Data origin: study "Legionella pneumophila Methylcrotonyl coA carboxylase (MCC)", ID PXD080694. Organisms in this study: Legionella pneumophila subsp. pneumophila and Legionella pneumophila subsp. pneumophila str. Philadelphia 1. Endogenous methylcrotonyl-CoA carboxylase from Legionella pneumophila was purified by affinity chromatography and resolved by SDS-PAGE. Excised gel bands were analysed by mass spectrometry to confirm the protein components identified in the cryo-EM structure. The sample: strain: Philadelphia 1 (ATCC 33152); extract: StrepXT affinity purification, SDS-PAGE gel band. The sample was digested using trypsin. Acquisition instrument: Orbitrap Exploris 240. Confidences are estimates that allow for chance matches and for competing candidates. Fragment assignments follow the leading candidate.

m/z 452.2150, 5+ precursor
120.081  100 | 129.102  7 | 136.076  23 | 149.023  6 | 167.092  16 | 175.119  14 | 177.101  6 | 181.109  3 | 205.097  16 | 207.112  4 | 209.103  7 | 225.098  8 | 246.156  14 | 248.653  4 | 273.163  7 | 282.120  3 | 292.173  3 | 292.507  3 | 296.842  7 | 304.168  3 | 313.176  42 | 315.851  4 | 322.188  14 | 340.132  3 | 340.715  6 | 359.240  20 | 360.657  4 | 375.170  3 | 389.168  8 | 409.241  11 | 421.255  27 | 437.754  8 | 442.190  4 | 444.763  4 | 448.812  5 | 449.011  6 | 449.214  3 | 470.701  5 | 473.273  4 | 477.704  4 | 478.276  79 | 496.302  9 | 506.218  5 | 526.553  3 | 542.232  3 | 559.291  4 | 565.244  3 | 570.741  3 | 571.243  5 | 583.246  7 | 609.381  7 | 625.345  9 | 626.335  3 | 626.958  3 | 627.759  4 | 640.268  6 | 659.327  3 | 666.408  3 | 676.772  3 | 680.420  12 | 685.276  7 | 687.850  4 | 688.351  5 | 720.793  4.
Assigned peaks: 136.076 is imm Y, 175.119 is y1, 225.098 is b2, 246.156 is y2, 248.653 is y4++, 273.163 is y7+++, 282.120 is b3, 296.842 is y8+++, 322.188 is internal HAL, 340.715 is y6++, 359.240 is y3, 389.168 is b7++, 409.241 is y7++, 444.763 is y8++, 448.812 is precursor-NH3^5, 449.011 is precursor-NH3^5 iso1, 449.214 is precursor-NH3^5 iso2, 470.701 is b8++, 496.302 is y4, 506.218 is b9++, 526.553 is b14+++, 559.291 is y10++, 565.244 is b6-H2O, 570.741 is b10++, 571.243 is b10++ iso1, 583.246 is b6, 609.381 is y5, 627.759 is b11++, 659.327 is y12++, 680.420 is y6, 685.276 is b12++, 720.793 is b13++
Ranking:
1) HSGVSDH[+57.0215]YAENDAHALHLAR (35%)
2) HSGVSDHYAE[+57.0215]NDAHALHLAR (25%)
3) HSGVSD[+57.0215]HYAENDAHALHLAR (10%)
4) none of these (30%)